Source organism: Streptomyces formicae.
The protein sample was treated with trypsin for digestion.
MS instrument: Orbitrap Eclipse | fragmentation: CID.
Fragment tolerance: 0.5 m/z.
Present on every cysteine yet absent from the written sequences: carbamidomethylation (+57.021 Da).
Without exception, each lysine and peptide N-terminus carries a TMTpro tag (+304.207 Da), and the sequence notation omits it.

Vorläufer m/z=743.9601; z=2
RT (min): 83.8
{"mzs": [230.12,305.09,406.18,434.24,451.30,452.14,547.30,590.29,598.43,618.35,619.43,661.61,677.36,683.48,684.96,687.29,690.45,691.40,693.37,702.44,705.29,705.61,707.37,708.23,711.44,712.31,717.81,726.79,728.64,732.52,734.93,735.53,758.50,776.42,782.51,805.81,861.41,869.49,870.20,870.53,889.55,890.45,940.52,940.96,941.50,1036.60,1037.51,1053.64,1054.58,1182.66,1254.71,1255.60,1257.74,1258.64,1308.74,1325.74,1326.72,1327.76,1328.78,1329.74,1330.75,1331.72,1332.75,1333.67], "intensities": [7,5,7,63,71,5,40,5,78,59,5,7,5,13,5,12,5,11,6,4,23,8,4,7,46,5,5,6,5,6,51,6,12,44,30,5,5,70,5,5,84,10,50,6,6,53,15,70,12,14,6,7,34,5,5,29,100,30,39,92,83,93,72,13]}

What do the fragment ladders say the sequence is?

The precursor appears at m/z 743.9601 with charge 2+; its neutral mass is 1485.906 Da.

y series, read from the C-terminus, starting from water plus a proton (19.018):
y1 451.30: +432.28 = K(+304.21)
y2 598.43: +147.13 = F
y3 711.44: +113.01 = L/I
y4 782.51: +71.07 = A
y5 869.49: +86.98 = S
y6 940.52: +71.03 = A
y7 1053.64: +113.12 = L/I
What is left from the last y ion to MH+: 433.27 = E with the terminal +304.21

Reading from the N-terminal end, the b series starts at a proton (1.007):
b1 434.24: +433.23 = E with the terminal +304.21
b2 547.30: +113.06 = L/I
b3 618.35: +71.05 = A
b4 705.29: +86.94 = S
b5 776.42: +71.13 = A
b6 889.55: +113.13 = L/I
b7 1036.60: +147.05 = F
Difference between MH+ less water and the last b ion: 432.30 = K(+304.21)

Assigned peptide ELASALFK, theoretical mass 1485.905 Da. Note that the steps do not separate L from I.

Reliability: 99%
Matched peaks: 451.30 [y1], 598.43 [y2], 711.44 [y3], 782.51 [y4], 869.49 [y5], 940.52 [y6], 1053.64 [y7], 434.24 [b1], 547.30 [b2], 618.35 [b3], 705.29 [b4], 776.42 [b5], 889.55 [b6], 1036.60 [b7], 693.37 [y3-H2O], 687.29 [b4-H2O], 758.50 [b5-H2O], 406.18 [a1], 590.29 [a3], 677.36 [a4], 734.93 [precursor-H2O++], 452.14 [y1 13C], 619.43 [b3 13C], 712.31 [y3 13C], 890.45 [b6 13C], 1037.51 [b7 13C], 1054.58 [y7 13C]